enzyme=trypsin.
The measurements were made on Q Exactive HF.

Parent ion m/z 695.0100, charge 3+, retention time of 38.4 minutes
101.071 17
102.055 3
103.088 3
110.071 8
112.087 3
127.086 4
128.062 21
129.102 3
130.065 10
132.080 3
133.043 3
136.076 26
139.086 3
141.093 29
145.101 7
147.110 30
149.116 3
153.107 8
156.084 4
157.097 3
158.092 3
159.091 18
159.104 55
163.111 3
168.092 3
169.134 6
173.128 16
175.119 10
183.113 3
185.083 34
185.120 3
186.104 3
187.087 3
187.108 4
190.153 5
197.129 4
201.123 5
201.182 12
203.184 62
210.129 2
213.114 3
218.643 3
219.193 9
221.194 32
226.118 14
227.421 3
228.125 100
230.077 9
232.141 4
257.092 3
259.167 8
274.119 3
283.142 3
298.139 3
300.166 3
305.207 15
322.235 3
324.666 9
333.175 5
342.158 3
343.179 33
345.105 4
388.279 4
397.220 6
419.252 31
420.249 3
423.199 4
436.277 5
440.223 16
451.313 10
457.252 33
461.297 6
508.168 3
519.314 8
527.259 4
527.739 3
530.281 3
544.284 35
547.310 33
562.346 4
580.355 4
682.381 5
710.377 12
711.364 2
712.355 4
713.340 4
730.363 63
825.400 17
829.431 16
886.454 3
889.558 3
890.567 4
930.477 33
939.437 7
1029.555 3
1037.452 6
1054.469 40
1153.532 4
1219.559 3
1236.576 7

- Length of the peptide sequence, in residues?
  Peptide length = 15 residues.

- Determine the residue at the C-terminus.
  Residue: arginine (R).

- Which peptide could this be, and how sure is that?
  (itraq8)-NQYDNDVTVWSPQGR, 99%

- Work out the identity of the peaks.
  imm(Q) = 101.071 | imm(R-NH3) = 112.087 | imm(Y) = 136.076 | y1-NH3 = 158.092 | imm(W) = 159.091 | VT-CO internal = 173.128 | y1 = 175.119 | VT-H2O internal = 183.113 | VT internal = 201.123 | PQ internal = 226.118 | DN internal = 230.077 | y2 = 232.141 | WS internal = 274.119 | PQG internal = 283.142 | DND internal = 345.105 | b1 = 419.252 | y4-NH3 = 440.223 | y4 = 457.252 | YDND internal = 508.168 | a2 = 519.314 | y5-NH3 = 527.259 | b2-NH3 = 530.281 | y5 = 544.284 | b2 = 547.310 | a3 = 682.381 | b3 = 710.377 | y6-H2O = 712.355 | y6-NH3 = 713.340 | y6 = 730.363 | b4 = 825.400 | y7 = 829.431 | y8 = 930.477 | b5 = 939.437 | y9 = 1029.555 | b6-NH3 = 1037.452 | b6 = 1054.469 | b7 = 1153.532 | b8-H2O = 1236.576

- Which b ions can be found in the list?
  b1, b2, b3, b4, b5, b6 and b7.

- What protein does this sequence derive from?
  Proteasome subunit alpha type (PSMA1, A0A8C2S4C6), residues 40 to 54.

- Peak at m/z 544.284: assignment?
  m/z 544.284 corresponds to y5, i.e. the last 5 residues (SPQGR), charge 1+.

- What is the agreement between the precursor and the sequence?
  Compared with the calculated m/z (695.0097), the error amounts to +0.4 ppm.